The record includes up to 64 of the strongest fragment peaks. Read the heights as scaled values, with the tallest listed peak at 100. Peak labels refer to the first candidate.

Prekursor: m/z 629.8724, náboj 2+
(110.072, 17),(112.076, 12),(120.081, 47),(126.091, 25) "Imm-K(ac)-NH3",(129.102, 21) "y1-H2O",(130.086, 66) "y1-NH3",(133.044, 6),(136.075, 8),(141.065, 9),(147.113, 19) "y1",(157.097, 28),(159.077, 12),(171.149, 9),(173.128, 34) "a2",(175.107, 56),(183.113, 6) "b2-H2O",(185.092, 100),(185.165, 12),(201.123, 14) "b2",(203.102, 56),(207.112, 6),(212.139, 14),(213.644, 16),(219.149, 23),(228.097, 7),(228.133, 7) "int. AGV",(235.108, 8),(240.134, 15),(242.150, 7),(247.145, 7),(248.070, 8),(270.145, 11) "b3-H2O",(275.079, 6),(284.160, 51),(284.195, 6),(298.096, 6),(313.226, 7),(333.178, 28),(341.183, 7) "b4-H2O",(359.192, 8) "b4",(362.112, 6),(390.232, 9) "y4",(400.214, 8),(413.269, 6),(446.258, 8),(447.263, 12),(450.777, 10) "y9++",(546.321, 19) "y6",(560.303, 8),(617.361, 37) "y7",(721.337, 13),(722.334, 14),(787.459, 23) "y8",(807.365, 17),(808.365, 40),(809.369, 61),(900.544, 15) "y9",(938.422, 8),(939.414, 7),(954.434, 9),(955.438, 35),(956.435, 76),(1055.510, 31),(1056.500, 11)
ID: LSSALK[Acetyl]AGVTAAK, 99%
PTMs: acetylation on K6; Theoretical neutral mass: 1257.7293 Da; Error: +0.8 ppm; Neutral mass: 1257.730 Da
Further peaks fit a co-eluting peptide: TTVFSC[Carbamidomethyl]NLGEK, charge 2, m/z 628.30; its peaks: b2 203.102, y3 333.178, y4 446.258, y5 560.303, y7 807.365, y8 954.434

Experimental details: Organism: Mus musculus. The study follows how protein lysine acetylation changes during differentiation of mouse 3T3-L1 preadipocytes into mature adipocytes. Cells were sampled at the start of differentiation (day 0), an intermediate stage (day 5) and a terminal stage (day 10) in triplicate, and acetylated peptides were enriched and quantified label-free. Conditions of this sample: strain: 3T3-L1; material: differentiating adipocyte cells; extract: acetyl-lysine peptide immunoaffinity enrichment. Proteins were subjected to digestion with trypsin. The instrument in this experiment was Q Exactive HF.